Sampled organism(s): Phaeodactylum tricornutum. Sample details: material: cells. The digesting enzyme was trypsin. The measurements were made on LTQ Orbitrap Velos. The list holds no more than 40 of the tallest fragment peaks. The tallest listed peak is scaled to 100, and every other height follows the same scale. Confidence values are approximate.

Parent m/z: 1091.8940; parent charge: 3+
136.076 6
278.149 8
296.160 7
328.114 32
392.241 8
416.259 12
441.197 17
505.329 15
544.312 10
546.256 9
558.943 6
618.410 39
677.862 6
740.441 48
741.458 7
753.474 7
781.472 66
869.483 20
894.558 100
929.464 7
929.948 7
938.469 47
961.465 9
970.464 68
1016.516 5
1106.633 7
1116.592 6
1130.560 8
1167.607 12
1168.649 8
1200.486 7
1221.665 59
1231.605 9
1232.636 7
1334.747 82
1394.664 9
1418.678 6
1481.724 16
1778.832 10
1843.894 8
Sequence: (+304.21)-SILYLPDDLPPTYSYTNM(+15.99)EPVQGALR - high
Mods: an iTRAQ 8-plex tag on the N-terminus and oxidation on M18
Elemental formula: C141[13C]7H229N34[15N]O46S
Theoretical neutral mass: 3272.6582 Da
Matched intensity: 88%
Backbone bonds with an ion: 16 of 25
Protein: Heat shock protein 90 (PTTT1_LOCUS36965, A0A8J9SS28)
Neutral mass: 3272.660 Da
Stretches of unproven order: P6-D7, P10-S14, P20-V21, G23-R26
Fragment matches:
136.076	Imm-Y
278.149	internal PPT-H2O
296.160	internal PPT
328.114	internal PDD
392.241	b1
416.259	y4
441.197	internal LPDD
505.329	b2
544.312	y5
546.256	internal PPTYS
618.410	b3
740.441	y7
753.474	a4
781.472	b4
869.483	y8
894.558	b5
938.469	y17-CH4SO++
961.465	y17-H2O++
970.464	y17++
1016.516	y9
1106.633	b7
1130.560	y10
1167.607	y11-CH4SO
1221.665	b8
1231.605	y11
1334.747	b9
1394.664	y12